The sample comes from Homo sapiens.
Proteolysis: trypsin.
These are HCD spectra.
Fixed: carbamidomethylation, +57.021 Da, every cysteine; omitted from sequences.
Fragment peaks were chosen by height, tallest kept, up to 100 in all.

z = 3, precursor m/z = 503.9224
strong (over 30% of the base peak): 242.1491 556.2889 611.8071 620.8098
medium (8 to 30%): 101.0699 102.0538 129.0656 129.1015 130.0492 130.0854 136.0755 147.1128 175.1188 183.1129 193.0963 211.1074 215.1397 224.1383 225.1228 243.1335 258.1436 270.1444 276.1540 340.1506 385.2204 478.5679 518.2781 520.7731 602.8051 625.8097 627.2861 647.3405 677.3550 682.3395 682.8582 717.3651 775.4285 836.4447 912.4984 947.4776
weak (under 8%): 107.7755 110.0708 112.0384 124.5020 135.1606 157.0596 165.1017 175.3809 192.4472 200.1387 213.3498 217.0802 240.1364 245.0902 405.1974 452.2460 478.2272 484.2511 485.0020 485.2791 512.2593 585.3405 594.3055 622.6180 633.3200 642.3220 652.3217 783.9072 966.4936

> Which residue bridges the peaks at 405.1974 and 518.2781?
Difference 113.0807, in line with leucine or isoleucine (L/I) (residue mass 113.0841).

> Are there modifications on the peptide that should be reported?
Yes, it is modified: acetylation on the N-terminus.

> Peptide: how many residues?
12 residues long.

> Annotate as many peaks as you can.
101.0699 Imm-Q | 102.0538 Imm-E | 110.0708 Imm-H | 129.0656 a1 | 129.1015 y1-H2O | 130.0854 y1-NH3 | 147.1128 y1 | 157.0596 b1 | 215.1397 internal LE-CO | 225.1228 internal LE-H2O | 242.1491 a2 | 243.1335 internal LE | 258.1436 y2-H2O | 270.1444 b2 | 276.1540 y2 | 405.1974 y3 | 512.2593 y8-NH3²⁺ | 518.2781 y4 | 520.7731 y8²⁺ | 556.2889 y9²⁺ | 611.8071 y10-H2O²⁺ | 620.8098 y10²⁺ | 677.3550 y11²⁺ | 682.3395 b11²⁺ | 775.4285 y6

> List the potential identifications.
[+42.0106]-NLEAQHKELEEK [99%]

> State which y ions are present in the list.
y1, y2, y3, y4, y6, y8, y9, y10 and y11.

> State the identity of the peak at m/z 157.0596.
mz=157.0596; ion=b1; description=the first residue (N), charge 1+